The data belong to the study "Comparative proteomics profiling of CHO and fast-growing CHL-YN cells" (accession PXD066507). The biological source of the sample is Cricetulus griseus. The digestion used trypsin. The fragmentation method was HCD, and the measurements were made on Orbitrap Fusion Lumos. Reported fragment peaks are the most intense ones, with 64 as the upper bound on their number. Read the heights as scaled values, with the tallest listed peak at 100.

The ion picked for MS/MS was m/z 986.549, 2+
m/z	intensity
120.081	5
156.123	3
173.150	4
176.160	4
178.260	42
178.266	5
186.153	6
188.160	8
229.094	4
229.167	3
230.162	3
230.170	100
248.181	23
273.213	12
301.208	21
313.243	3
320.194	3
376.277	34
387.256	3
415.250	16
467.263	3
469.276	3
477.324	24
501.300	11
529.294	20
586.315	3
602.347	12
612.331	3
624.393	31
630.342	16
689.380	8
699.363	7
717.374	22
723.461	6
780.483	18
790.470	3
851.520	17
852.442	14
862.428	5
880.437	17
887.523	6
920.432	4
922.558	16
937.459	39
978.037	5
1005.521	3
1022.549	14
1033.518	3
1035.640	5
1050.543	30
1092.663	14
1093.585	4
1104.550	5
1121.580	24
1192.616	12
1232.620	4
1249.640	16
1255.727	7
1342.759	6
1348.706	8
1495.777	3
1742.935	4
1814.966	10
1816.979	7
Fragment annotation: 376.277 y1; 477.324 y2; 624.393 y3; 723.461 y4; 780.483 y5; 851.520 y6; 922.558 y7; 1035.640 y8; 1092.663 y9; 1255.727 y10; 1342.759 y11; 301.208 b1; 415.250 b2; 529.294 b3; 630.342 b4; 717.374 b5; 880.437 b6; 937.459 b7; 1050.543 b8; 1121.580 b9; 1192.616 b10; 1249.640 b11; 1348.706 b12; 1495.777 b13; 612.331 b4-H2O; 699.363 b5-H2O; 862.428 b6-H2O; 920.432 b7-NH3; 1033.518 b8-NH3; 1104.550 b9-NH3; 1232.620 b11-NH3; 273.213 a1; 387.256 a2; 501.300 a3; 602.347 a4; 689.380 a5; 852.442 a6; 1022.549 a8; 1093.585 a9; 978.037 precursor-NH3^2+; 229.094 int. NN; 120.081 immonium F; 230.170 cleaved tag
Candidate: (+229.16)-ANNTSYGLAAGVFTK(+229.16) (0.99)
Modifications: a TMT 6/10/11-plex tag on the N-terminus and a TMT 6/10/11-plex tag on K15
Explained intensity: 81%
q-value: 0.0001
Precursor neutral mass: 1971.083 Da
Order taken from the database: none